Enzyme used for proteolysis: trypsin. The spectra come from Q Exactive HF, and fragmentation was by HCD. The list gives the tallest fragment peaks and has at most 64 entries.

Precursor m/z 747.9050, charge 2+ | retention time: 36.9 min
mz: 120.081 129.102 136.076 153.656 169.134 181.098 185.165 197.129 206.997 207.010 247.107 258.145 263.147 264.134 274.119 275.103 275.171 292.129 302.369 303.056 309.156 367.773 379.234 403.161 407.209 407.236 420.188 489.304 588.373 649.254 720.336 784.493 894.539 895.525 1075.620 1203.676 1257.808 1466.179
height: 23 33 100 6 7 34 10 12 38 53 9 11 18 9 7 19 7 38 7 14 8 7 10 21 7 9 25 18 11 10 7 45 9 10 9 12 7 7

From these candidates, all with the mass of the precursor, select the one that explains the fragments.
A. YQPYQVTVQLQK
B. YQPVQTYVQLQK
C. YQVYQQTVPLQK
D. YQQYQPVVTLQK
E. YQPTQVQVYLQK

Candidate D: YQQYQPVVTLQK. Matched b and y ions: 3 for A, 3 for B, 3 for C, 8 for D and 3 for E.

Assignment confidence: 99%
Ions assigned: 129.102 y1-H2O+, 136.076 imm(Y), 169.134 int. PV-CO, 197.129 int. PV, 258.145 y2-NH3+, 264.134 a2+, 274.119 b2-H2O+, 275.103 b2-NH3+, 275.171 y2+, 292.129 b2+, 403.161 b3-NH3+, 420.188 b3+, 489.304 y4+, 588.373 y5+, 784.493 y7+, 894.539 y8-H2O+, 895.525 y8-NH3+, 1075.620 y9+, 1203.676 y10+